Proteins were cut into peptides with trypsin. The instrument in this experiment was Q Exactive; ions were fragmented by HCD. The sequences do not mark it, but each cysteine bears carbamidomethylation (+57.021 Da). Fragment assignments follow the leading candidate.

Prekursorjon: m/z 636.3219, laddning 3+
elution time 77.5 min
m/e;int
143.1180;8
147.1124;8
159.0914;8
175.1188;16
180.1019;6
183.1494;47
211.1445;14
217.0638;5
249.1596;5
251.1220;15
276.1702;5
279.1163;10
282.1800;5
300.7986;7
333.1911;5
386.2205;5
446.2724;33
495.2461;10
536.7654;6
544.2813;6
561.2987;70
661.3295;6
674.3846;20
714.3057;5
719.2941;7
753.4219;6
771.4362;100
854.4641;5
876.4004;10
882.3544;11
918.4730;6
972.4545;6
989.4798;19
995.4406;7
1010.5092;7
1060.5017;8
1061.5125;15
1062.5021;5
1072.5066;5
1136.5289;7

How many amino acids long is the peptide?
16 residues in total.

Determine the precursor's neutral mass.
1905.944 Da, where the mass equals 3 times (m/z − 1.00728).

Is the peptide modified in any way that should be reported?
Yes - oxidation on M9 and deamidation on N12.

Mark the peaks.
ion	m/z
y1 +R	175.1188
y4 +GTL	446.2724
y5 +N(deam)	561.2987
y6 +L	674.3846
y7 +P	771.4362
y7++	386.2205
y8 +M(ox)	918.4730
b2 +FK	276.1702
b7	876.4004
b8 +L	989.4798
b8++	495.2461
b9 +M(ox)	1136.5289
y7-H2O	753.4219
b8-NH3	972.4545
internal-PL-CO	183.1494
internal-PL	211.1445

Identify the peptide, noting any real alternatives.
1. FKHENYGLM(ox)PLN(deam)GTLR (firm)